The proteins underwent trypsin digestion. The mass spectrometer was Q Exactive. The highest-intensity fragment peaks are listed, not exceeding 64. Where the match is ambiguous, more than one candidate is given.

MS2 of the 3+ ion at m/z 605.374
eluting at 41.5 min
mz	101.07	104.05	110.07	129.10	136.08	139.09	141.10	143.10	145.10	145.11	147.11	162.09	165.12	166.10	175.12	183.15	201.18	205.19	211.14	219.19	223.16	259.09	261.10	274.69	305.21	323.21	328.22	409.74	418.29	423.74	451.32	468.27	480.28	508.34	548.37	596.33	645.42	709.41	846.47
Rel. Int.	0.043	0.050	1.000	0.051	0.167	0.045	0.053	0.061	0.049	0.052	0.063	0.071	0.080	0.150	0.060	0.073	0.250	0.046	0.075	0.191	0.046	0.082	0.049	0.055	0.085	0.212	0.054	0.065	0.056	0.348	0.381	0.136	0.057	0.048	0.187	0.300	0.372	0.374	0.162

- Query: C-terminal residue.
  Lysine (K).

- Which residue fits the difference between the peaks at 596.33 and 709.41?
  A gap of 113.08 fits leucine or isoleucine (L/I), residue mass 113.08.

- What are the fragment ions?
  * 451.32 = y1 +K(itraq8)
* 548.37 = y2 +P
* 274.69 = y2++
* 645.42 = y3 +P
* 323.21 = y3++
* 468.27 = b1 +(itraq8)-Y
* 596.33 = b2 +Q
* 709.41 = b3 +I
* 846.47 = b4 +H
* 423.74 = b4++
* 480.28 = b5++ +I
* 183.15 = internal IP-CO
* 211.14 = internal IP
* 101.07 = imm(Q)
* 110.07 = imm(H)
* 136.08 = imm(Y)

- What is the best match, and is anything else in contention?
  (itraq8)-YQIHIPLPPK(itraq8) [99%]

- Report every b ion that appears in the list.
  b1, b2, b3, b4 and b5.

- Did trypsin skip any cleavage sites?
  No, none.

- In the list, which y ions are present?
  y1, y2 and y3.

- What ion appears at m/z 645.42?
  The ion y3 gives the peak at m/z 645.42; it corresponds to the last 3 residues (PPK), charge 1+.